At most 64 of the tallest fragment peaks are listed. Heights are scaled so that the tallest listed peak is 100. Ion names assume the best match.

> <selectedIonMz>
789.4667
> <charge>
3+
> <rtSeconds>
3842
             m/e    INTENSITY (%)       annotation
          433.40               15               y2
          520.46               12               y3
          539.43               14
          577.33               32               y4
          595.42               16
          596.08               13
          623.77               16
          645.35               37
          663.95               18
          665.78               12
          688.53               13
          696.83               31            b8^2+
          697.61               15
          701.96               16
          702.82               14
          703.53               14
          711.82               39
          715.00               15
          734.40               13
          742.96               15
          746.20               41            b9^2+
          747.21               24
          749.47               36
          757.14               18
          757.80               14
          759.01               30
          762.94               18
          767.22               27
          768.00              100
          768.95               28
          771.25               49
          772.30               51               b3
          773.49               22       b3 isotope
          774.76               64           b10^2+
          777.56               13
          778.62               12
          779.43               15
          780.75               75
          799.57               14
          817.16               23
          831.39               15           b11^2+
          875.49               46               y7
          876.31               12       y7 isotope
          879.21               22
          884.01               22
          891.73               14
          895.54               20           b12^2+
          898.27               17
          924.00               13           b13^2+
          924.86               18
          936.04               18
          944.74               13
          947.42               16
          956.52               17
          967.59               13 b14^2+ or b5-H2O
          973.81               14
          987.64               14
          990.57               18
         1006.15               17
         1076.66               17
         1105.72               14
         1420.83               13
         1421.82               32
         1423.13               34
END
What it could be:
* [TMT6plex]-GK[TMT6plex]QNVIM[Oxidation]FVGLQGSGK[TMT6plex] (prob. 0.99)
Monoisotopic mass: 2365.3760 Da
Share of listed intensity explained: 26%
Backbone bonds with an ion: 8 of 15
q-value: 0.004
Species: Homo sapiens
Precursor neutral mass: 2365.378 Da
Residues the ladder does not order: G1-Q3, N4-F8, G15-K16

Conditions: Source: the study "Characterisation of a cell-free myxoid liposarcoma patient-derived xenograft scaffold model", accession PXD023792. Organism: Homo sapiens. The sample: material: decellularised tumour scaffold; clinical group: myxoid liposarcoma. Enzymatic digestion was performed using trypsin. Mass spectrometer Orbitrap Fusion, fragmentation CID. Fragments were measured at unit resolution, so match them within 0.5 m/z.